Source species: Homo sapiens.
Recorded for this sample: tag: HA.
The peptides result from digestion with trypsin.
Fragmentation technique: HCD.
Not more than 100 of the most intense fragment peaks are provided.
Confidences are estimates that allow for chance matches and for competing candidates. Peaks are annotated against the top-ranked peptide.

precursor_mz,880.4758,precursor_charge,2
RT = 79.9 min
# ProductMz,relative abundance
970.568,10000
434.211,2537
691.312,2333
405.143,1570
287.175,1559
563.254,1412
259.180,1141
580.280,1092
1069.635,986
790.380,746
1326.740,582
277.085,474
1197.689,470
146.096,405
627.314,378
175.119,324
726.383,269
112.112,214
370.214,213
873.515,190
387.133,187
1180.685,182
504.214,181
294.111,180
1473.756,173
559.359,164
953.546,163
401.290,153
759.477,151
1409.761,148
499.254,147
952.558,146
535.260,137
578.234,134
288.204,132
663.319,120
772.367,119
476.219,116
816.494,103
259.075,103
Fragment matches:
| m/z | ion |
|---|---|
| 175.12 | y1 +R |
| 288.20 | y2 +L |
| 401.29 | y3 +L |
| 559.36 | y5 +SA |
| 759.48 | y7 +SL |
| 816.49 | y8 +G |
| 873.52 | y9 +G |
| 970.57 | y10 +P |
| 1069.64 | y11 +V |
| 1197.69 | y12 +Q |
| 1326.74 | y13 +E |
| 434.21 | b3 +[Acetyl]-IFM |
| 563.25 | b4 +E |
| 691.31 | b5 +Q |
| 790.38 | b6 +V |
| 952.56 | y10-H2O |
| 953.55 | y10-NH3 |
| 772.37 | b6-H2O |
| 535.26 | a4 |
| 663.32 | a5 |
| 499.25 | int PGGSLS |
Hits:
1) [Acetyl]-IFMEQVPGGSLSALLR | 0.99
Modifications: acetylation on the N-terminus
Theoretical neutral mass: 1758.9338 Da
Order taken from the database: I1-M3, S10-L11, S12-A13